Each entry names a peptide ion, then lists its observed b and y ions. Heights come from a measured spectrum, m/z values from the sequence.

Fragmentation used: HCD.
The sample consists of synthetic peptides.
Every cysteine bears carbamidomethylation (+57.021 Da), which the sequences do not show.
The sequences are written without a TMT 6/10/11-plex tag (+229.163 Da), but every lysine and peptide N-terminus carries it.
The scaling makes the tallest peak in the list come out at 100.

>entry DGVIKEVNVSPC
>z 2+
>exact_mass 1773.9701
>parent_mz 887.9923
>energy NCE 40
M/Z,relative abundance,assignment
179.05,29.0,y1
276.10,71.0,y2
345.20,31.0,b1
363.13,13.0,y3
402.22,10.0,b2
501.29,23.0,b3
550.84,43.0,b6++
600.37,24.0,b7++
614.37,13.0,b4
657.40,100.0,b8++
706.93,17.0,b9++
750.45,11.0,b10++
971.63,8.0,b5
1100.67,11.0,b6
1199.74,4.0,b7
1313.78,12.0,b8
1412.85,2.0,b9

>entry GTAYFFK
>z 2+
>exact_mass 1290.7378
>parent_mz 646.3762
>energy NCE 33
M/Z,relative abundance,assignment
287.19,49.0,b1
376.28,100.0,y1
388.24,59.0,b2
459.28,83.0,b3
523.34,82.0,y2
622.34,99.0,b4
670.41,75.0,y3
769.41,52.0,b5
833.48,37.0,y4
904.51,25.0,y5
916.48,22.0,b6
1005.56,14.0,y6

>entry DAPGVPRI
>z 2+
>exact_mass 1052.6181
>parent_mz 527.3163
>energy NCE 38
M/Z,relative abundance,assignment
271.18,25.0,y5++
345.20,87.5,b1
385.26,16.7,y3
416.23,54.2,b2
461.77,41.7,b7++
541.35,4.2,y5
570.31,70.8,b4
638.40,41.7,y6
669.38,100.0,b5
709.44,100.0,y7

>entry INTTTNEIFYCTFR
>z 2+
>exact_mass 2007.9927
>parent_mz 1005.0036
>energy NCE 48
M/Z,relative abundance,assignment
175.12,94.0,y1
322.19,27.0,y2
343.25,100.0,b1
423.24,12.0,y3
457.30,64.0,b2
558.34,38.0,b3
583.27,11.0,y4
659.39,38.0,b4
746.33,12.0,y5
760.44,23.0,b5
874.48,37.0,b6
893.40,5.0,y6
1003.53,33.0,b7
1006.48,6.0,y7
1116.61,7.0,b8

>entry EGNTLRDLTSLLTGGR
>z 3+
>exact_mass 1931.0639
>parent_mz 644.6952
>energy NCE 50
M/Z,relative abundance,assignment
175.12,88.3,y1
232.14,11.7,y2
289.16,29.8,y3
359.21,41.5,b1
390.21,37.2,y4
416.23,39.4,b2
450.76,8.5,b6++
459.27,8.5,y9++
503.29,33.0,y5
508.27,35.1,b7++
530.28,100.0,b3
564.81,8.5,b8++
615.34,11.7,b9++
616.38,16.0,y6
631.32,84.0,b4
658.85,16.0,b10++
701.90,8.5,y13++
703.41,29.8,y7
715.40,5.3,b11++
744.41,25.5,b5
787.44,7.4,y15++
804.46,24.5,y8
900.51,4.3,b6
917.54,25.5,y9
1015.54,7.4,b7
1032.57,16.0,y10
1128.62,4.3,b8
1229.67,3.2,b9
1316.70,2.1,b10

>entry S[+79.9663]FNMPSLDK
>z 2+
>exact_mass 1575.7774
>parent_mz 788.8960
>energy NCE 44
M/Z,relative abundance,assignment
376.28,100.0,y1
394.74,2.0,y5++
397.17,12.0,b1
491.30,20.0,y2
604.39,10.0,y3
658.28,9.0,b3
691.42,7.0,y4
788.47,50.0,y5
789.32,1.0,b4
919.51,5.0,y6
1033.55,2.0,y7
1180.62,2.0,y8

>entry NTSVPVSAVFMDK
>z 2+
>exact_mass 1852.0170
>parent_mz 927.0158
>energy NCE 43
M/Z,relative abundance,assignment
344.21,45.0,b1
376.28,80.0,y1
445.26,45.0,b2
470.26,4.0,y6++
491.30,15.0,y2
532.29,100.0,b3
622.34,14.0,y3
631.36,43.0,b4
728.41,2.0,b5
769.41,14.0,y4
827.48,4.0,b6
868.48,5.0,y5
914.51,4.0,b7
939.52,3.0,y6
985.55,2.0,b8
1026.55,3.0,y7
1222.67,7.0,y9

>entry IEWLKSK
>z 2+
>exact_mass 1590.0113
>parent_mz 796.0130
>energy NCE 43
M/Z,relative abundance,assignment
343.25,100.0,b1
376.28,26.0,y1
463.31,41.0,y2
467.33,4.0,y4++
472.30,93.0,b2
560.37,6.0,y5++
564.86,2.0,b5++
624.89,5.0,y6++
658.38,40.0,b3
771.46,23.0,b4
820.57,19.0,y3
933.65,11.0,y4
1119.73,9.0,y5
1128.72,6.0,b5
1248.77,7.0,y6

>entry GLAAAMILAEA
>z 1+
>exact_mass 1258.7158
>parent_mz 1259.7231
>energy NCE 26
M/Z,relative abundance,assignment
287.19,2.0,b1
400.28,6.0,b2
471.31,10.0,b3
542.35,18.0,b4
613.39,31.0,b5
744.43,55.0,b6
857.51,100.0,b7
970.60,77.0,b8
1041.63,63.0,b9
1170.68,49.0,b10

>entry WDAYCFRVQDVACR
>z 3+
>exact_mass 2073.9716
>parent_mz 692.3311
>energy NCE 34
M/Z,relative abundance,assignment
175.12,57.0,y1
335.15,4.0,y2
406.19,12.0,y3
505.26,88.0,y4
531.28,45.0,b2
575.79,7.0,y9++
602.31,29.0,b3
614.79,11.0,b7++
620.28,17.0,y5
748.34,23.0,y6
765.38,29.0,b4
772.86,56.0,y12++
785.87,100.0,b10++
830.37,20.0,y13++
835.40,27.0,b11++
847.41,22.0,y7
870.92,14.0,b12++
925.41,15.0,b5
950.94,10.0,b13++

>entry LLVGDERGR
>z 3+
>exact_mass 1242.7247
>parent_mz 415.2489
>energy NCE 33
M/Z,relative abundance,assignment
175.12,1.0,y1
194.62,8.0,y3++
232.14,5.0,y2
259.15,100.0,y4++
316.66,1.0,y5++
343.25,10.0,b1
394.70,1.0,y7++
451.25,3.0,y8++
456.34,15.0,b2
555.41,3.0,b3
612.43,2.0,b4
727.46,17.0,b5

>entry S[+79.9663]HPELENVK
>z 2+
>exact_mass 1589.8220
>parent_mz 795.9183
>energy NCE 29
M/Z,relative abundance,assignment
376.28,39.0,y1
397.17,43.0,b1
475.34,11.0,y2
529.31,11.0,y7++
534.23,9.0,b2
589.39,23.0,y3
597.84,11.0,y8++
718.43,15.0,y4
760.32,6.0,b4
831.51,19.0,y5
873.41,3.0,b5
960.56,7.0,y6
1002.45,3.0,b6
1057.61,100.0,y7
1116.49,2.0,b7
1194.67,34.0,y8
1215.56,5.0,b8